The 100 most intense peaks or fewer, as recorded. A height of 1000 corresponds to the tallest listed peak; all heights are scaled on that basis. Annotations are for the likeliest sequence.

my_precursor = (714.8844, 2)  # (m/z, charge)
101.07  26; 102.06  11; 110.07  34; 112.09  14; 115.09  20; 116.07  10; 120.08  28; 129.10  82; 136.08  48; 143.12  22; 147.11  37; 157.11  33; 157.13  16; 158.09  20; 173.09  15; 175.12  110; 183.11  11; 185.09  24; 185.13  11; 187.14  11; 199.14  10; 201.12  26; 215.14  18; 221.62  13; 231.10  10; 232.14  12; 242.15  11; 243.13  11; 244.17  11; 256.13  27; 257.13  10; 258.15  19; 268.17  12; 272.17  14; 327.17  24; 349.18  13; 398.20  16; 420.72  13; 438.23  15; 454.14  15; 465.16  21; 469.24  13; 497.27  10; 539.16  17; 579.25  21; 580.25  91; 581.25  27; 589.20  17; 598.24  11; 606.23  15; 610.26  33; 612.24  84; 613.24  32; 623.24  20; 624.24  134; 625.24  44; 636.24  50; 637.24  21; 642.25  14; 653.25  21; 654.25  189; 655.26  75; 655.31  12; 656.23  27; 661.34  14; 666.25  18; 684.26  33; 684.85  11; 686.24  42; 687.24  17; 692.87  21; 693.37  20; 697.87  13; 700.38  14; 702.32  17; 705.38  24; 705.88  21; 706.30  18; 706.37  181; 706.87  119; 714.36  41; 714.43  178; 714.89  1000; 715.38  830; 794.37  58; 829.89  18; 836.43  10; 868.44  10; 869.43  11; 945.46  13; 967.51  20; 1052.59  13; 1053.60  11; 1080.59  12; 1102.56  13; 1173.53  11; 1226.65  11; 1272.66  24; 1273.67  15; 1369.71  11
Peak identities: parent++ (714.89), parent++ M+1 (715.38), parent-NH3++ (706.37), parent-NH3++ M+1 (706.87), y1 (175.12), Y immonium (136.08), y1-H2O (157.11), y11 (1272.66), b6 (705.38), b8 (967.51), y1-NH3 (158.09), y11 M+1 (1273.67), R-NH3 immonium (112.09), y3 (349.18), a9 (1052.59), y9 (1102.56), b9 (1080.59), b7 (868.44)
Assignment: RGITYNYVISSR, very high, 99%
Molecular formula: C63H101N19O19; Theoretical neutral mass: 1427.7521 Da; Matched intensity: 52%; Bond coverage: 7 of 11; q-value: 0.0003; Observed mass: 1427.754 Da; Order not shown by the fragments: G2-I3, T4-N6

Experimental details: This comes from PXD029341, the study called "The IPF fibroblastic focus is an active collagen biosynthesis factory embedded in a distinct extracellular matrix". Sampled organism(s): Homo sapiens. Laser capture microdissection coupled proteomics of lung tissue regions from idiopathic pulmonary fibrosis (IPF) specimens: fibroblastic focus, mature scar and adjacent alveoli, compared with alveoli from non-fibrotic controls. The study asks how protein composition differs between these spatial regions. Recorded for this sample: material: lung tissue, laser capture microdissected; clinical group: non-fibrotic control. Digestion of the proteins employed trypsin. Acquisition details: instrument Q Exactive HF, fragmentation HCD.